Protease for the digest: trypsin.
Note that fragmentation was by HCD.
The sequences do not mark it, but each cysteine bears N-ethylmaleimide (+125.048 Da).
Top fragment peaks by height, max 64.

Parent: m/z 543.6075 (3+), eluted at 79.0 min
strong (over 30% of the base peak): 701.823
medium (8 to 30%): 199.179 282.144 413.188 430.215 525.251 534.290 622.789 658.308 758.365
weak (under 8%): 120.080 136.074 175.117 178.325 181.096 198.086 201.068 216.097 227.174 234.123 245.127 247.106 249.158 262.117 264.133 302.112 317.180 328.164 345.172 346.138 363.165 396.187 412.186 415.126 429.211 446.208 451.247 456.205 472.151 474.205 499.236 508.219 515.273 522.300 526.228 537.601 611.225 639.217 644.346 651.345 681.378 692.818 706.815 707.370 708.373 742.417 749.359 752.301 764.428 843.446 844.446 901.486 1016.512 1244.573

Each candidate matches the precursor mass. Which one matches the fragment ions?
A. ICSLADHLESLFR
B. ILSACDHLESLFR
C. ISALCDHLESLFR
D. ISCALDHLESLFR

Choose B, ILSACDHLESLFR.

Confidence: 0.99
Fragment matches:
| m/z | ion |
|---|---|
| 701.823 | y11 2+ |
| 758.365 | y12 2+ |
| 199.179 | a2 |
| 622.789 | y9 2+ |
| 658.308 | y10 2+ |
| 764.428 | y6 |
| 227.174 | b2 |
| 692.818 | y11-H2O 2+ |
| 651.345 | y5 |
| 415.126 | int ACD |
| 451.247 | y7 2+ |
| 749.359 | y12-H2O 2+ |
| 120.080 | F immonium |
| 901.486 | y7 |
| 522.300 | y4 |
| 1244.573 | y9 |
| 1016.512 | y8 |
| 175.117 | y1 |
| 537.601 | precursor-H2O 3+ |